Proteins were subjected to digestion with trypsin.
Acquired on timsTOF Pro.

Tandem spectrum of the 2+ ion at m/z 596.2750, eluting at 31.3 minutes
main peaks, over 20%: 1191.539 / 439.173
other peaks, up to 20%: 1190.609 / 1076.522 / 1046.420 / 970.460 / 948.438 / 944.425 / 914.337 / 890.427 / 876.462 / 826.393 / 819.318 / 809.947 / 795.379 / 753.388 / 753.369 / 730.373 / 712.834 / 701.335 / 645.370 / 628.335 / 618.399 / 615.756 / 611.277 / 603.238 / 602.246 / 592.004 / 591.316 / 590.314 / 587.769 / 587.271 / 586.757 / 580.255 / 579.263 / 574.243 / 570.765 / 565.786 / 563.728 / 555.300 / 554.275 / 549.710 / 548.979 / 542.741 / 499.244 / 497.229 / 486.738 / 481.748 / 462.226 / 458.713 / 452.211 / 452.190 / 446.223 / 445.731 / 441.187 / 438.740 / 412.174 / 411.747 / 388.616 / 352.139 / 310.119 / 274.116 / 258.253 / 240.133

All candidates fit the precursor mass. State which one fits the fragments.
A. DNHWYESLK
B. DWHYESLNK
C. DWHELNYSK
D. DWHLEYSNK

Option: B; peptide: DWHYESLNK.

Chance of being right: 98%
Fragment assignments: 274.12 (a2), 439.17 (b3), 445.73 (y7^2), 574.24 (a4), 587.27 (precursor-H2O^2), 587.77 (precursor-NH3^2), 590.31 (y5), 602.25 (b4), 753.37 (y6), 890.43 (y7), 1076.52 (y8), 1191.54 (precursor)